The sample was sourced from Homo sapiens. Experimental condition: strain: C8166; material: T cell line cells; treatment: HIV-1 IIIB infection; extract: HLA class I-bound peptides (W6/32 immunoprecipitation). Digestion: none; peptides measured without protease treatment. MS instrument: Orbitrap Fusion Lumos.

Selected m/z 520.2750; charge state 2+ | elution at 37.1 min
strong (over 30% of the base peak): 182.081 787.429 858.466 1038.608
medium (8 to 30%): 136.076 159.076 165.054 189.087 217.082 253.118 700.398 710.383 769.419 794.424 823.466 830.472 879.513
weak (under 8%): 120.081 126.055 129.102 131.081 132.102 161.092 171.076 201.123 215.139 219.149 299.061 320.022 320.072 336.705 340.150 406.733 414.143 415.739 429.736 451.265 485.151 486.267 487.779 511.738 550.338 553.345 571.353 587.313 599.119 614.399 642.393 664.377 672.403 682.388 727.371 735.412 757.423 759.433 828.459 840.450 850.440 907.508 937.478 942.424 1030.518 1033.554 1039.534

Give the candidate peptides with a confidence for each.
SEIRTISAY, almost certain, 99%

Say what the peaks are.
182.08 is y1, 253.12 is y2, 340.15 is y3, 710.38 is y6, 823.47 is y7, 217.08 is b2, 486.27 is b4, 587.31 is b5, 700.40 is b6, 787.43 is b7, 858.47 is b8, 429.74 is b8++, 682.39 is b6-H2O, 769.42 is b7-H2O, 840.45 is b8-H2O, 189.09 is a2, 672.40 is a6, 759.43 is a7, 830.47 is a8, 1039.53 is precursor, 131.08 is int(SA-CO), 159.08 is int(SA), 201.12 is int(IS), 215.14 is int(TI), 136.08 is Y immonium

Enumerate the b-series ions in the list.
b2, b4, b5, b6, b7 and b8.

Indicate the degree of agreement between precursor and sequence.
The deviation from the calculated m/z of 520.2746 is +0.8 ppm.